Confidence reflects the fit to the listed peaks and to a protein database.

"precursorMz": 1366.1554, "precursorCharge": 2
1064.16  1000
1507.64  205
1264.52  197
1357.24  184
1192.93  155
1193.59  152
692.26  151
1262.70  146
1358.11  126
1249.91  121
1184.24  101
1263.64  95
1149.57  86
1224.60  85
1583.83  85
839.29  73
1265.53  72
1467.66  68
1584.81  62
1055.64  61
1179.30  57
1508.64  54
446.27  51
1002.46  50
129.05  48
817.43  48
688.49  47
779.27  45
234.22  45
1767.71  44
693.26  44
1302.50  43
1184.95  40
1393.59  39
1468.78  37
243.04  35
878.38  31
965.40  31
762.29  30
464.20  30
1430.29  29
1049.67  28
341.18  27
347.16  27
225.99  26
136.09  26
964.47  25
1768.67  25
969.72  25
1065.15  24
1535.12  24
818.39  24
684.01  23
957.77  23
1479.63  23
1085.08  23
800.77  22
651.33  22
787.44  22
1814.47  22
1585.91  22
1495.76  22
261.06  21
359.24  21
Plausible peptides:
- SGYRIDFYFDENPYFENKVLSK (confidence 99%)
Formula: C128H179N29O38
Monoisotopic mass: 2730.2966 Da
Bonds covered: 13 of 21
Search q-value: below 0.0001
Protein match: Protein SET (Set, Q9EQU5)
Location: 132-153
Precursor neutral mass: 2730.296 Da
Peaks accounted for:
1064.16  1000 unknown
1507.64  205 b12+
1264.52  197 b10+
1357.24  184 precursor-H2O++
1192.93  155 b19++
1193.59  152 unknown
692.26  151 b6+
1262.70  146 unknown
1358.11  126 unknown
1249.91  121 b20++
1184.24  101 b19-H2O++
1263.64  95 unknown
1149.57  86 b9+
1224.60  85 y10+
1583.83  85 unknown
839.29  73 b7+
1265.53  72 b10+ isotope
1467.66  68 y12+
1584.81  62 unknown
1055.64  61 unknown
1179.30  57 unknown
1508.64  54 b12+ isotope
446.27  51 unknown
1002.46  50 b8+
129.05  48 y1-H2O+
817.43  48 y7+
688.49  47 y6+
779.27  45 unknown
234.22  45 y2+
1767.71  44 b14+
693.26  44 b6+ isotope
1302.50  43 unknown
1184.95  40 unknown
1393.59  39 b11+
1468.78  37 y12+ isotope
243.04  35 unknown
878.38  31 unknown
965.40  31 unknown
762.29  30 unknown
464.20  30 b4+
1430.29  29 unknown
1049.67  28 unknown
341.18  27 unknown
347.16  27 y3+
225.99  26 unknown
136.09  26 immonium Y
964.47  25 y8+
1768.67  25 b14+ isotope
969.72  25 unknown
1065.15  24 unknown
1535.12  24 unknown
818.39  24 y7+ isotope
684.01  23 unknown
957.77  23 unknown
1479.63  23 a12+
1085.08  23 unknown
800.77  22 unknown
651.33  22 unknown
787.44  22 unknown
1814.47  22 unknown
1585.91  22 unknown
1495.76  22 unknown
261.06  21 unknown
359.24  21 unknown

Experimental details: Source species: Mus musculus. Sample details: strain: Swiss; material: embryonic cerebral cortex lysate; time: embryonic day 13.5; extract: Strep-Tactin pull-down, on-bead tryptic digest. Protease: trypsin. Instrument used: Orbitrap Fusion. Fragmentation used: HCD. Fragments were measured at unit resolution, so match them within 0.5 m/z.